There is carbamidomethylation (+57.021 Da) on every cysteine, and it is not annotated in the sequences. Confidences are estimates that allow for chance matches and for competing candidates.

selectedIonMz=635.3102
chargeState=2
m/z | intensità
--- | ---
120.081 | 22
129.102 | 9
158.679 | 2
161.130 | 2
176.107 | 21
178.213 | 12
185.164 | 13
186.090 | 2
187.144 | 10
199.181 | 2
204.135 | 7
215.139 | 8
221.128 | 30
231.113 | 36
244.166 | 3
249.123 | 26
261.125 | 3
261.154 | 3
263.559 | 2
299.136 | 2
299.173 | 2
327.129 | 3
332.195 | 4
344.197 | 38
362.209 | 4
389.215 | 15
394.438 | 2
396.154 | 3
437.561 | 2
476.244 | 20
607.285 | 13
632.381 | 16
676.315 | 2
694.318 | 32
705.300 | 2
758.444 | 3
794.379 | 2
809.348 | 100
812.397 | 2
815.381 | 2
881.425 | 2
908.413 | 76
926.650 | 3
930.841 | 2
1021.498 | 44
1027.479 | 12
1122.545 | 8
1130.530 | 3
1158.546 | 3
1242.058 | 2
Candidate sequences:
1) FTLVDSMSGQGK | very high, 99%
Calculated monoisotopic mass: 1268.6071 Da
Mass error: -1.0 ppm
Bonds covered: 10 of 11
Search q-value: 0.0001
From protein: Paraplegin (LOC113504325, A0A7E5WNR7)
Precursor neutral mass: 1268.606 Da
Stretches of unproven order: G11-K12
Peaks accounted for:
| m/z | ion |
|---|---|
| 204.135 | y(2) |
| 332.195 | y(3) |
| 389.215 | y(4) |
| 476.244 | y(5) |
| 607.285 | y(6) |
| 694.318 | y(7) |
| 809.348 | y(8) |
| 908.413 | y(9) |
| 1021.498 | y(10) |
| 1122.545 | y(11) |
| 249.123 | b(2) |
| 362.209 | b(3) |
| 794.379 | b(7) |
| 129.102 | y(1)-H2O |
| 676.315 | y(7)-H2O |
| 231.113 | b(2)-H2O |
| 344.197 | b(3)-H2O |
| 221.128 | a(2) |
| 187.144 | int TL-CO |
| 215.139 | int TL |
| 120.081 | imm(F) |

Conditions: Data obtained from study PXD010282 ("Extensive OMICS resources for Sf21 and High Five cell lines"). Species listed for the study: Spodoptera frugiperda and Trichoplusia ni. The sample: strain: High Five; material: cells; extract: tryptic peptides, high pH reversed-phase prefractionated; method: MaxQuant Andromeda peak list, HCD FTMS. Protease: trypsin. Note that fragments of known charge are reported as if singly charged.